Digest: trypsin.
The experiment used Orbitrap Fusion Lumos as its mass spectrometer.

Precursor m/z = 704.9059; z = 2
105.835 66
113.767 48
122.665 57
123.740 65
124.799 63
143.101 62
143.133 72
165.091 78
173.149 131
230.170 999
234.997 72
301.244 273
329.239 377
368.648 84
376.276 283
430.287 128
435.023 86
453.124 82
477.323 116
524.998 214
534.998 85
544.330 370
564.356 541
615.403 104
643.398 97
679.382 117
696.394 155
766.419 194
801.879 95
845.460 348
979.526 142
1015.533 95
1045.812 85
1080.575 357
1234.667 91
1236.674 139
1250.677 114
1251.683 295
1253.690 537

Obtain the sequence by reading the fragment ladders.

At charge 2+, a precursor m/z of 704.9059 gives a neutral mass of 1407.797 Da.

We read the y series from the C-terminus, starting from water plus a proton (19.018):
y1 376.276: +357.258 = K(+229.16)
y2 477.323: +101.047 = T
y3 564.356: +87.033 = S
y4 679.382: +115.026 = D
y5 766.419: +87.037 = S
y7 979.526: +213.107 = a gap (could be G + R, or N + V, in either order)
y8 1080.575: +101.049 = T
Step from the last y ion to MH+: 328.23 = V with the terminal +229.16

b series, read from the N-terminus, starting from a proton (1.007):
b1 329.239: +328.232 = V with the terminal +229.16
b2 430.287: +101.048 = T
b3 544.330: +114.043 = N
b4 643.398: +99.068 = V
b6 845.460: +202.062 = a gap (could be A + M, or C + V, or D + S, in either order)
Last b ion to MH+ minus water: 545.33 = a gap, not read here

The peptide matched here is (tmt)-VTNVSDSTK(tmt); its mass is calculated as 1407.798 Da.

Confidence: very high
Peak assignments: y(1) = 376.28; y(2) = 477.32; y(3) = 564.36; y(4) = 679.38; y(5) = 766.42; y(7) = 979.53; y(8) = 1080.58; b(1) = 329.24; b(2) = 430.29; b(3) = 544.33; b(4) = 643.40; b(6) = 845.46; b(8)-H2O = 1015.53; a(1) = 301.24; a(4) = 615.40; precursor-NH3²⁺ = 696.39; cleaved tag = 230.17